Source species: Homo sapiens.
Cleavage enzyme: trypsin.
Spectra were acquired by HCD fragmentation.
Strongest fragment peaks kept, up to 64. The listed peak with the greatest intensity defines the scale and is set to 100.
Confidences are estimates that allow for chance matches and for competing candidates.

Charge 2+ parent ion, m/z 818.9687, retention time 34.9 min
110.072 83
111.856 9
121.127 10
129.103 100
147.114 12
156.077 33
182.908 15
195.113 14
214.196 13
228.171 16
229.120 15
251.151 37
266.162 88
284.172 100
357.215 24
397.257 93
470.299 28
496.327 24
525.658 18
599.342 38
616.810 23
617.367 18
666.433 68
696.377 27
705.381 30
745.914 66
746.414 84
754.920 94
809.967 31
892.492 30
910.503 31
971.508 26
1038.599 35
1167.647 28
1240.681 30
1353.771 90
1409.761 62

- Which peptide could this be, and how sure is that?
  KVELEKEDGLVLHK
ID confidence: 99%

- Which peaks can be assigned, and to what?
  129.103  y1-H2O
284.172  y2
754.920  y13++
397.257  y3
1353.771  b12
266.162  y2-H2O
746.414  y13-NH3++
110.072  imm H
666.433  y6
745.914  b13++
1409.761  y12
599.342  b5
251.151  LH internal
1038.599  y9
809.967  prec-H2O++
910.503  y8
705.381  y12++
1240.681  b11
892.492  y8-H2O
470.299  b4
1167.647  y10
696.377  y12-H2O++
971.508  b8
496.327  y4
357.215  b3
228.171  b2
229.120  VE internal
147.114  y1

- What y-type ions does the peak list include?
  y1, y2, y3, y4, y6, y8, y9, y10, y12 and y13.

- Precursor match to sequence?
  The expected m/z is 818.9671, making the error +2.0 ppm.

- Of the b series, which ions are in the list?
  b2, b3, b4, b5, b8, b11, b12 and b13.

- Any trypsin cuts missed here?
  Cleavage did not occur after K1 and K6; the total is 2.